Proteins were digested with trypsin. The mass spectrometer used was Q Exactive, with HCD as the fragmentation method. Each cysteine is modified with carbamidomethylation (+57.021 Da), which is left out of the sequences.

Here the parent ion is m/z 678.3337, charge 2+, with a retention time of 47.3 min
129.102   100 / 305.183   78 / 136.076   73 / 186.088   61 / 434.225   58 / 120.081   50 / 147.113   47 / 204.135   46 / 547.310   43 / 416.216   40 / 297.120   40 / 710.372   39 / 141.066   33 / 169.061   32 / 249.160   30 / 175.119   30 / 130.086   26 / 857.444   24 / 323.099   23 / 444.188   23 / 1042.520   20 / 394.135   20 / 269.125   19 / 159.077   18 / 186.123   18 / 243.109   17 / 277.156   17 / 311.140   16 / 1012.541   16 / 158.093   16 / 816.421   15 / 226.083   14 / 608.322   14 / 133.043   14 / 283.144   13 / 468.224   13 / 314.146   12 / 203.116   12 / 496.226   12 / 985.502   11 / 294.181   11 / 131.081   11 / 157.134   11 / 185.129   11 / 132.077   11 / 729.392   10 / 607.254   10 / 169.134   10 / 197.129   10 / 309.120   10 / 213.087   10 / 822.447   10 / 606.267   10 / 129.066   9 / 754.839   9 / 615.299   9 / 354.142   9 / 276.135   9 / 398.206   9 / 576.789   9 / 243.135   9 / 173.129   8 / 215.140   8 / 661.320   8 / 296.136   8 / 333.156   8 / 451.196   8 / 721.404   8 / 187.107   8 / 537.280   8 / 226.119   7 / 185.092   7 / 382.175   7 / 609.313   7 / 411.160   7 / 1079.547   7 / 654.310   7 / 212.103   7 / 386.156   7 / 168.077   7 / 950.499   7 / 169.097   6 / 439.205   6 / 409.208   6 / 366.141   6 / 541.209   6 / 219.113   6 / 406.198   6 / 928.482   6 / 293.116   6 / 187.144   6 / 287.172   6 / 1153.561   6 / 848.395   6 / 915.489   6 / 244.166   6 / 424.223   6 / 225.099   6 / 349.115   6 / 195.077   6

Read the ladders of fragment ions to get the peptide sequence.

Precursor neutral mass is 1354.653 Da (m/z 678.3337, charge state 2+).

The y ladder begins at 19.018 (water plus a proton) and is read from the C-terminus:
y1 147.113: +128.095 = K
y2 204.135: +57.022 = G
y3 305.183: +101.048 = T
y4 434.225: +129.042 = E
y5 547.310: +113.085 = L/I
y6 710.372: +163.062 = Y
y7 857.444: +147.072 = F
y8 928.482: +71.038 = A
y9 985.502: +57.020 = G
y10 1042.520: +57.018 = G
Last y ion to whole peptide (MH+): 313.14 = an unread stretch

The b series is read from the N-terminus and starts from a proton (1.007):
b2 186.088: +185.081 = a gap, perhaps A + N, or G + Q
b3 314.146: +128.058 = Q

These singly charged ions give only part of the sequence: [185.081]QGGAFYLETGK. Leu and Ile weigh the same, so both are written L.

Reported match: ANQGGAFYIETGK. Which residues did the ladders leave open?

The gap of 185.081 is AN, calculated 185.080.
Peptide mass: 1354.652 Da (calculated).

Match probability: 99%
Peak assignments:
y1-H2O+: 129.102
y3+: 305.183
Imm-Y: 136.076
b2+: 186.088
y4+: 434.225
Imm-F: 120.081
y1+: 147.113
y2+: 204.135
y5+: 547.310
y4-H2O+: 416.216
b3-NH3+: 297.120
y6+: 710.372
internal-TG-H2O: 141.066
b2-NH3+: 169.061
y1-NH3+: 130.086
y7+: 857.444
y10+: 1042.520
internal-TG: 159.077
y2-H2O+: 186.123
internal-NQ: 243.109
internal-FY: 311.140
a2+: 158.093
internal-FY-CO: 283.144
b3+: 314.146
y9+: 985.502
internal-TG-CO: 131.081
internal-GA: 129.066
b4-NH3+: 354.142
internal-GAF: 276.135
y11-H2O++: 576.789
internal-IE: 243.135
internal-IE-CO: 215.140
b3-H2O+: 296.136
internal-GGAF: 333.156
y2-NH3+: 187.107
internal-AFY: 382.175
b5-NH3+: 411.160
b2-H2O+: 168.077
internal-AF: 219.113
y8+: 928.482
y3-H2O+: 287.172
y11-NH3+: 1153.561
internal-FYI: 424.223
Looks chimeric with: IYEQTIAAYQR, 2+, precursor 678.35. Ions: y1+ 175.119, b2+ 277.156, b3+ 406.198, y4+ 537.280, y6+ 721.404, y7+ 822.447, y9+ 1079.547